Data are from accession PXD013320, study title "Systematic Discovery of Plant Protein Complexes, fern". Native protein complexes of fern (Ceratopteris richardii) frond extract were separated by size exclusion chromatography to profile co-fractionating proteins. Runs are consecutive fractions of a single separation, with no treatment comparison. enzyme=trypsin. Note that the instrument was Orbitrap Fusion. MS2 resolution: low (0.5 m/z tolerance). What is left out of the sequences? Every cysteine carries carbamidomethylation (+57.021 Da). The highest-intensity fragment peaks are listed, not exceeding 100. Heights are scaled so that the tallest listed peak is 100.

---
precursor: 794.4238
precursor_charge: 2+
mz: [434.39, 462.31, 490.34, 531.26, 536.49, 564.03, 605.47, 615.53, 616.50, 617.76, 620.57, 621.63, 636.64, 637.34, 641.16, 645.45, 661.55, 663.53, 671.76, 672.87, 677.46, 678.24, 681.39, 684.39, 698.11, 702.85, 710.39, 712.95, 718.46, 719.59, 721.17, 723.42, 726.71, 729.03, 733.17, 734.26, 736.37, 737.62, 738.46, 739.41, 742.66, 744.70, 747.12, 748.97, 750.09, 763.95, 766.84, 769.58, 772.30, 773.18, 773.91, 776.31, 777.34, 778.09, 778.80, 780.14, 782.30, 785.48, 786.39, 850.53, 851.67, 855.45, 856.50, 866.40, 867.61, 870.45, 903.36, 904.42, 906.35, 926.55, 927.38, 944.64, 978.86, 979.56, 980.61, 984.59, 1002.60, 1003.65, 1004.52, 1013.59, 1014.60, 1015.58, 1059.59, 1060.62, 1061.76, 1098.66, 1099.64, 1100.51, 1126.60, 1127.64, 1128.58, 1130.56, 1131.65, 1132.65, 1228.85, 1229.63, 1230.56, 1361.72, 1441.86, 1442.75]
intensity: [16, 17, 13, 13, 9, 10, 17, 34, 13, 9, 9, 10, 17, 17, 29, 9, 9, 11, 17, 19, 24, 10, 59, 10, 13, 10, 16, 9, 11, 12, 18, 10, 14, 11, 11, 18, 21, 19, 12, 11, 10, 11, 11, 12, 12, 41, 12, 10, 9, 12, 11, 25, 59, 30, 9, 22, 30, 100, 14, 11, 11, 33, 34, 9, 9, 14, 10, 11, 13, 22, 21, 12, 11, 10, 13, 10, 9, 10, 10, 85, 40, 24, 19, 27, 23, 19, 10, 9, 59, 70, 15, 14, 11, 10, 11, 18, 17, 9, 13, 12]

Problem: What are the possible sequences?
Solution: FSNIISAHIDETIK - secure, 99%

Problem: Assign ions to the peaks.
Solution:
462.31	b4
490.34	y4
564.03	y10(2+)
605.47	y5
620.57	y11(2+)
645.45	b6-NH3
718.46	y6
785.48	prec-H2O(2+)
855.45	y7
870.45	b8
926.55	y8
1013.59	y9
1014.60	y9 iso1
1098.66	b10
1099.64	b10 iso1
1126.60	y10
1441.86	b13
1442.75	b13 iso1

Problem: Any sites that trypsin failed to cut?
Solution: Missed cleavages: none.

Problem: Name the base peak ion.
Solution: The signal at m/z 785.48 corresponds to prec-H2O(2+), namely the whole peptide after loss of water.

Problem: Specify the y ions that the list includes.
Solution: y4, y5, y6, y7, y8, y9, y10 and y11.